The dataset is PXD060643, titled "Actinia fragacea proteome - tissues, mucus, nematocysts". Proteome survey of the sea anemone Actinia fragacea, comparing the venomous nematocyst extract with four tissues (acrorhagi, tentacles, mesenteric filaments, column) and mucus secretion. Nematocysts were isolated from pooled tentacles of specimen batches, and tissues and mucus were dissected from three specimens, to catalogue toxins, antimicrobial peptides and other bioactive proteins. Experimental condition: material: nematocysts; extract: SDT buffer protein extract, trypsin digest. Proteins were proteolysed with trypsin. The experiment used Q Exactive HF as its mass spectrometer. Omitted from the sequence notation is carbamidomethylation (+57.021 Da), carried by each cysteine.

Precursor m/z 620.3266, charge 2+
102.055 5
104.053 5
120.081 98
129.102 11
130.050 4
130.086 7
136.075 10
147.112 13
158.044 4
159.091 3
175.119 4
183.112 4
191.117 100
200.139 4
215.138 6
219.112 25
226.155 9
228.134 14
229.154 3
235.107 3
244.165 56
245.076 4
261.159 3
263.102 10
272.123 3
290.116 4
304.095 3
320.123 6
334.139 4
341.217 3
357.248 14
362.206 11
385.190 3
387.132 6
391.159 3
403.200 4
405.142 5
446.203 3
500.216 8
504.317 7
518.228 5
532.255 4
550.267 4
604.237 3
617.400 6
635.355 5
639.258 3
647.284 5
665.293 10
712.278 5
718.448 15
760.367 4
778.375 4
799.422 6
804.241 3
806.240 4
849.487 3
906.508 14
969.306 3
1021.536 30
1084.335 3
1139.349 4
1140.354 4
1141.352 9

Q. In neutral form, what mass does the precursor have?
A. 1238.639 Da, the result of (m/z minus 1.00728) times 2.

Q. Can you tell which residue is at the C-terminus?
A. Lysine, written K.

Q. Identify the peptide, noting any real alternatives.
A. AFDGMTLFLPK
Probability correct: 99%
Runners-up: nothing close

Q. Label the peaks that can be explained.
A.
- a(2), 191.117
- immonium F, 120.081
- y(2), 244.165
- y(9), 1021.536
- b(2), 219.112
- y(6), 718.448
- y(8), 906.508
- y(3), 357.248
- y(1), 147.112
- y(1)-H2O, 129.102
- int(TLF), 362.206
- int(FD), 263.102
- y(2)-H2O, 226.155
- y(4), 504.317
- y(1)-NH3, 130.086
- int(FDG), 320.123
- y(5), 617.400
- int(TL), 215.138
- immonium M, 104.053
- int(DGMT), 405.142
- b(3), 334.139
- int(GMT), 290.116
- int(GMTL), 403.200
- int(LF), 261.159
- y(7), 849.487
- int(FD-CO), 235.107
- int(DGM), 304.095
- b(4), 391.159

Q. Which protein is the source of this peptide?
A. Piwi-like protein 1 (LOC116294737, A0A6P8HSQ4, Actinia tenebrosa), residues 188 to 198.